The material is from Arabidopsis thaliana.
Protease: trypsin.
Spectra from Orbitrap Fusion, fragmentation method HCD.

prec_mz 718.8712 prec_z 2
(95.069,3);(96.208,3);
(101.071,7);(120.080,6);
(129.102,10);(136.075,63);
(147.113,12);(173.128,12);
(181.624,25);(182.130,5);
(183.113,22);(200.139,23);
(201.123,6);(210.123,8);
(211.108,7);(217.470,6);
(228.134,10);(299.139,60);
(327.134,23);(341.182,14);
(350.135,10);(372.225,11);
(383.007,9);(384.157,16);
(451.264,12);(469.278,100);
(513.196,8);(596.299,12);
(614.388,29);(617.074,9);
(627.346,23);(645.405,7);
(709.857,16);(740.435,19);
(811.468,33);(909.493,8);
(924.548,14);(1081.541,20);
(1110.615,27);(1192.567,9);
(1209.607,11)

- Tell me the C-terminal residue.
  Lysine, i.e. K.

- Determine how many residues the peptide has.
  13 residues in total.

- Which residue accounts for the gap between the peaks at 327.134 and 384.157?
  The two peaks differ by 57.023; this matches glycine (G), residue mass 57.021.

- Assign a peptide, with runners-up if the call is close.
  YYGEIAIGTPPQK (0.99)

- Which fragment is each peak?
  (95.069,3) ?;(96.208,3) ?;
(101.071,7) imm Q;(120.080,6) ?;
(129.102,10) y1-H2O;(136.075,63) imm Y;
(147.113,12) y1;(173.128,12) ?;
(181.624,25) ?;(182.130,5) ?;
(183.113,22) ?;(200.139,23) ?;
(201.123,6) ?;(210.123,8) ?;
(211.108,7) ?;(217.470,6) ?;
(228.134,10) ?;(299.139,60) a2;
(327.134,23) b2;(341.182,14) ?;
(350.135,10) int YGE;(372.225,11) y3;
(383.007,9) ?;(384.157,16) b3;
(451.264,12) y4-H2O;(469.278,100) y4;
(513.196,8) b4;(596.299,12) ?;
(614.388,29) ?;(617.074,9) ?;
(627.346,23) y6;(645.405,7) ?;
(709.857,16) ?;(740.435,19) y7;
(811.468,33) y8;(909.493,8) ?;
(924.548,14) y9;(1081.541,20) ?;
(1110.615,27) y11;(1192.567,9) ?;
(1209.607,11) ?